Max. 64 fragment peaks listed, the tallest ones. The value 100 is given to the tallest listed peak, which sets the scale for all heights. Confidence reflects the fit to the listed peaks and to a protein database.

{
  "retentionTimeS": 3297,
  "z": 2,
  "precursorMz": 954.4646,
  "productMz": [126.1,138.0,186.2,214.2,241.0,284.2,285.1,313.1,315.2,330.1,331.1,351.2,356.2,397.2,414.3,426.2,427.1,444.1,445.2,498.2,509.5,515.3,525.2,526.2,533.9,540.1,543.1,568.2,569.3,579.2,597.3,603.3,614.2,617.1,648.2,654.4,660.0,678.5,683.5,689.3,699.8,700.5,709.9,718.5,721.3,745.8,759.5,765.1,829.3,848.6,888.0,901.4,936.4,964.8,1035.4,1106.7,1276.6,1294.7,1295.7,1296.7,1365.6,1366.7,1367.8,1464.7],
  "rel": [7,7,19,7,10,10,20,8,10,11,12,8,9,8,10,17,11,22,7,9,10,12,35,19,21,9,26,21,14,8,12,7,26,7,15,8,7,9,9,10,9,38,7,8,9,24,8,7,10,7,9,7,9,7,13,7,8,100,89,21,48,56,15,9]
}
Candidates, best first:
- EEANVAPDSSTETFVALK | high
Molecular formula: C82H130N20O32 | Theoretical neutral mass: 1906.9160 Da | Explained intensity: 44% | Cleavages seen: 7 of 17 | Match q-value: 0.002 | Neutral mass: 1906.915 Da | Residues whose order the peaks leave open: E1-A3, P7-S9, S10-E12, T13-V15, A16-K18
Annotation:
1294.7 y12
1295.7 y12 isotope
1365.6 y13
525.2 b5-H2O
543.1 b5
614.2 b6
444.1 b4
426.2 b4-H2O
331.1 y3
597.3 b6-NH3
330.1 b3
241.0 b2-H2O
1464.7 y14
683.5 y13++
498.2 y9++
678.5 y6
1276.6 y12-H2O
445.2 b4 isotope

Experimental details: Proteolysis: trypsin. Measured on Orbitrap Fusion (HCD). MS2 resolution: low (0.5 m/z tolerance).